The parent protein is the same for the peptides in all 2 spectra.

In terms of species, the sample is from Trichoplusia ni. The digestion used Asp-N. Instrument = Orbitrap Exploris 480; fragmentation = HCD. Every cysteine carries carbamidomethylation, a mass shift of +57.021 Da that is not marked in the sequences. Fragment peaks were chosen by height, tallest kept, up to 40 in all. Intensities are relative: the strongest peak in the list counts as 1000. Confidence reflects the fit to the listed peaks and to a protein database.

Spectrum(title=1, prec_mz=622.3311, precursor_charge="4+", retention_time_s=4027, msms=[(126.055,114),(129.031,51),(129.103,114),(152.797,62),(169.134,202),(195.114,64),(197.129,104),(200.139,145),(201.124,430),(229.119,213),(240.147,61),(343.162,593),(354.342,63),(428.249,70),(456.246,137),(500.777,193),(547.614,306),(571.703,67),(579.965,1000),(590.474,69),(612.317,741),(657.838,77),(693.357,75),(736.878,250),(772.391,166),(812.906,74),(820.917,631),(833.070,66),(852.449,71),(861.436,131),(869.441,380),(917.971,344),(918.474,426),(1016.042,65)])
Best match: DLNIPVPPPASAANEPNAKRQRM
Certainty: 0.99
Close rivals: n/a
Peak assignments: y16+++ = 579.965, y17+++ = 612.317, y15++ = 820.917, b3+ = 343.162, a2+ = 201.124, y17++ isotope = 918.474, y16++ = 869.441, y17++ = 917.971, y15+++ = 547.614, y13++ = 736.878, b2+ = 229.119, int. PV-CO = 169.134, y8++ = 500.777, y14++ = 772.391, int. AK = 200.139, b4+ = 456.246, int. PV = 197.129, y11++ = 657.838, y12++ = 693.357, a4+ = 428.249, y19++ = 1016.042, int. PP = 195.114

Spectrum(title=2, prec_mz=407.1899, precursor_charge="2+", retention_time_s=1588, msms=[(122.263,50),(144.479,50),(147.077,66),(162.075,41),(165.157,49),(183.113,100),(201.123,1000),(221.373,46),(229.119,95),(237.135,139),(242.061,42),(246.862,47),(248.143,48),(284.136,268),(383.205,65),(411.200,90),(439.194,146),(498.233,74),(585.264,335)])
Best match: DLSDVHQ
Certainty: 0.99
Close rivals: n/a
Peak assignments: a2+ = 201.123, y5+ = 585.264, y2+ = 284.136, int. SDVH = 439.194, int. VH = 237.135, b2+ = 229.119, y4+ = 498.233, y1+ = 147.077, y3+ = 383.205

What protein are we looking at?
Proteasome activator complex subunit 3 isoform X1 (LOC113498463, A0A7E5W0X8).

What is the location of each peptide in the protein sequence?
DLSDVHQ (53-59), DLNIPVPPPASAANEPNAKRQRM (60-82).

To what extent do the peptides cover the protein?
Of the 251 residues in the protein, the peptides cover 30, or 12%.